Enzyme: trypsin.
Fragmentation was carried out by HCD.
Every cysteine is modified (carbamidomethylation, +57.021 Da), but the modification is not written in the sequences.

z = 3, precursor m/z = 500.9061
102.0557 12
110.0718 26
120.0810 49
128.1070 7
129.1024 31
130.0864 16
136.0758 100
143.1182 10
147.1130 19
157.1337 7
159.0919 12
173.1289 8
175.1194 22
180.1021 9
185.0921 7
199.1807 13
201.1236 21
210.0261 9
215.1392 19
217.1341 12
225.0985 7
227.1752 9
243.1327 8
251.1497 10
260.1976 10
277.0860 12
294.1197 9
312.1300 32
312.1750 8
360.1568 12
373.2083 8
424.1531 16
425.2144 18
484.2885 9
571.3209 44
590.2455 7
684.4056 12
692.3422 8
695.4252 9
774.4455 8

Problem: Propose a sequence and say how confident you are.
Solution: M[Oxidation]EFTEYISSHIK (firm, 99%)

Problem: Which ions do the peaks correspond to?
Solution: {"147.1130": "y1", "260.1976": "y2", "484.2885": "y4", "571.3209": "y5", "684.4056": "y6", "277.0860": "b2", "424.1531": "b3", "129.1024": "y1-H2O", "130.0864": "y1-NH3", "360.1568": "b3-CH4SO", "590.2455": "b5-CH4SO", "173.1289": "internal IS-CO", "201.1236": "internal IS", "225.0985": "internal SH", "251.1497": "internal HI", "294.1197": "internal SSH-H2O", "312.1300": "internal SSH", "425.2144": "internal ISSH", "102.0557": "E immonium", "110.0718": "H immonium", "120.0810": "F immonium", "136.0758": "Y immonium"}

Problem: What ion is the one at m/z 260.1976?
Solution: You are looking at y2 at m/z 260.1976, which corresponds to the last 2 residues (IK), charge 1+.